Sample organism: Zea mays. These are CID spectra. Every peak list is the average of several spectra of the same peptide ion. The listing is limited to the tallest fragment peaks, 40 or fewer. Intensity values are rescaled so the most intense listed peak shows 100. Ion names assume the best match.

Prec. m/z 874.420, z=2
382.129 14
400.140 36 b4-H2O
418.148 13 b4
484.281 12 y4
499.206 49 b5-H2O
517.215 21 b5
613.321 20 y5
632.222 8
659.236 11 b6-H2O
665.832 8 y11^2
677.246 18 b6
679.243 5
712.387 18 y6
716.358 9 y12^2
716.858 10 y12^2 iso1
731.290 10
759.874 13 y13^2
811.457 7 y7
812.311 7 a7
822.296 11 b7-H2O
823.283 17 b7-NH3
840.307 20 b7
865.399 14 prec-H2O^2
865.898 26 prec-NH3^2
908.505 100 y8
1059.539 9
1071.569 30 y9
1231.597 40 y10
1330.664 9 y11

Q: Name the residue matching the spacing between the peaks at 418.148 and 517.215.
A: The peaks are 99.067 apart, matching valine (V) with residue mass 99.068.

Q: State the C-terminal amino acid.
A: K = lysine.

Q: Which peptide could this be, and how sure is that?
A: DNSTVC[Carbamidomethyl]YPVVETVHK (high)

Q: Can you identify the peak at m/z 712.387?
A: m/z 712.387 is assigned as y6, that is, the last 6 residues (VETVHK), charge 1+.